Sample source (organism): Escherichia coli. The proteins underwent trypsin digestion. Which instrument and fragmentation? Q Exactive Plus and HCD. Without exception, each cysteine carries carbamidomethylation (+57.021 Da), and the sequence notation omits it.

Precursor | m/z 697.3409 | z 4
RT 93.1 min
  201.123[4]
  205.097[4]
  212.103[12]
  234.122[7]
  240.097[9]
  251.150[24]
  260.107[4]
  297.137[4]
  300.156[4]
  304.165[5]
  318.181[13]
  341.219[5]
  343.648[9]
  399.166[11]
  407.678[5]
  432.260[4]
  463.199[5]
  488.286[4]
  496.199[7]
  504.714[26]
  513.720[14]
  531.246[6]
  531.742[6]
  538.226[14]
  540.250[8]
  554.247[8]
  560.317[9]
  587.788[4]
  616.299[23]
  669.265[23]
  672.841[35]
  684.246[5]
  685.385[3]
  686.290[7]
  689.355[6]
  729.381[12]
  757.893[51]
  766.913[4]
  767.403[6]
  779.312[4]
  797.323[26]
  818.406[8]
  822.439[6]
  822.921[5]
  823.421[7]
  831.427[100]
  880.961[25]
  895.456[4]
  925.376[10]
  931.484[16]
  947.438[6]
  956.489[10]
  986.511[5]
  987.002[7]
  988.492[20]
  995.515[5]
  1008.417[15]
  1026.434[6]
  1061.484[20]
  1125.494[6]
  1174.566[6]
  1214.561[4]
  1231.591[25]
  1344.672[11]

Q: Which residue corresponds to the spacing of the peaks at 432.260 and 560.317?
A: Gap 128.057: glutamine (Q), residue mass 128.059.

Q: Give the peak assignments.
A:
432.260 → y3 +REK
560.317 → y4 +Q
689.355 → y5 +E
818.406 → y6 +E
947.438 → y7 +E
1061.484 → y8 +N
531.246 → y8++
1174.566 → y9 +I
587.788 → y9++
1231.591 → y10 +G
616.299 → y10++
1344.672 → y11 +L
672.841 → y11++
729.381 → y12++ +I
757.893 → y13++ +G
831.427 → y14++ +F
880.961 → y15++ +V
931.484 → y16++ +T
995.515 → y17++ +Q
251.150 → b2 +IH
212.103 → b4++ +N(deam)G
538.226 → b5 +D
669.265 → b6 +M
797.323 → b7 +Q
399.166 → b7++
925.376 → b8 +Q
463.199 → b8++
1026.434 → b9 +T
513.720 → b9++
1125.494 → b10 +V
1214.561 → y10-NH3
822.921 → y14-NH3++
986.511 → y17-H2O++
987.002 → y17-NH3++
779.312 → b7-H2O
1008.417 → b9-H2O
504.714 → b9-H2O++
554.247 → b10-H2O++
201.123 → internal TV
205.097 → internal FG
260.107 → internal MQ
304.165 → internal VFG
318.181 → internal FGI
341.219 → internal GILG
823.421 → y14-NH3++ isotope

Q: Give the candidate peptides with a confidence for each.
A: IHN(deam)GDMQQTVFGILGINEEEQREK (95%)

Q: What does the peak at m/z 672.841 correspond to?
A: The peak at m/z 672.841 belongs to y11++, i.e. the last 11 residues (LGINEEEQREK), charge 2+.